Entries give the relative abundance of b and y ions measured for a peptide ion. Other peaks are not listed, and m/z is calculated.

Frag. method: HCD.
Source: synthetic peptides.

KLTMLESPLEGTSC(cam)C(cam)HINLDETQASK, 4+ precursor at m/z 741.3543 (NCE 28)
147.113 15 y1
234.145 15 y2
305.182 12 y3
402.220 5 b7++
433.241 9 y4
450.747 10 b8++
474.274 6 b4
534.288 13 y5
628.318 7 y11++
663.331 16 y6
708.333 9 y12++
716.401 24 b6
720.661 32 y19+++
778.358 17 y7
788.348 13 y13++
803.433 100 b7
831.864 31 y14++
882.388 21 y15++
891.442 13 y8
900.486 8 b8
910.899 86 y16++
939.435 11 b25+++
975.420 51 y17++
1005.485 29 y9
1013.570 28 b9
1031.962 10 y18++
1080.488 12 y19++
1118.569 9 y10
1142.613 9 b10
1255.628 7 y11

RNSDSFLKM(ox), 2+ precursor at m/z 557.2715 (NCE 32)
166.053 30 y1
271.151 1 b2
294.148 33 y2
407.232 4 y3
473.210 21 b4
474.749 1 b8++
560.242 18 b5
641.333 2 y5
707.311 60 b6
820.395 100 b7
948.490 26 b8

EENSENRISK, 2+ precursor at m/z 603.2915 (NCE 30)
147.113 82 y1
234.145 87 y2
259.092 30 b2
474.249 100 y8++
538.770 60 y9++
617.373 38 y5
746.416 27 y6
833.448 90 y7
947.490 63 y8
1059.470 64 b9

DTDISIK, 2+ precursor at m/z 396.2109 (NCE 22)
147.113 9 y1
217.082 27 b2
230.660 1 y4++
260.197 3 y2
332.109 7 b3
338.697 9 y6++
347.229 21 y3
445.193 1 b4
460.313 22 y4
532.225 1 b5
575.340 100 y5
676.388 6 y6